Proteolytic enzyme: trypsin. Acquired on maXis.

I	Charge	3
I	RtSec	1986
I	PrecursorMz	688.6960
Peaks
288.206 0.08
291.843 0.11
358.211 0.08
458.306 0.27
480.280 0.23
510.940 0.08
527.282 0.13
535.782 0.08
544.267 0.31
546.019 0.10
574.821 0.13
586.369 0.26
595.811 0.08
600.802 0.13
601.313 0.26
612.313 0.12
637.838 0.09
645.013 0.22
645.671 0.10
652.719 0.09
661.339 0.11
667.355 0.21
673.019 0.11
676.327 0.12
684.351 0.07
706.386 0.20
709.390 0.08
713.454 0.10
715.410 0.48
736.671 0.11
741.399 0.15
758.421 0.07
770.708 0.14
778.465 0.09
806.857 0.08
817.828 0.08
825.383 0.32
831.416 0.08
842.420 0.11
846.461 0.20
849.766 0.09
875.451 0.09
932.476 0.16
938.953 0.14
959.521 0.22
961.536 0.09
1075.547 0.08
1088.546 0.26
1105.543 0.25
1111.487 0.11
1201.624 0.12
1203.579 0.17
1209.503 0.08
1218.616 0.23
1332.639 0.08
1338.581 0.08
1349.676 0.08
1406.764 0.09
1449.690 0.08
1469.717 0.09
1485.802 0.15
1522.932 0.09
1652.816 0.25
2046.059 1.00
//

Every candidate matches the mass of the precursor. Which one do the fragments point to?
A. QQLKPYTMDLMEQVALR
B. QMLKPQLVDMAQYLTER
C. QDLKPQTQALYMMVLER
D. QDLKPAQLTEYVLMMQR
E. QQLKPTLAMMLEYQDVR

Candidate A: QQLKPYTMDLMEQVALR. b and y ions matched to peaks: 13 for A, 1 for B, 0 for C, 0 for D and 1 for E.

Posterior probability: 90%
Interpreted peaks: 288.21 y2; 358.21 y6++; 458.31 y4; 480.28 y8++; 544.27 b9-H2O++; 586.37 y5; 600.80 b10-H2O++; 715.41 y6; 741.40 b6-NH3; 758.42 b6; 846.46 y7; 959.52 y8; 1105.54 b9; 1218.62 b10; 1332.64 b11-NH3; 1349.68 b11; 1469.72 y12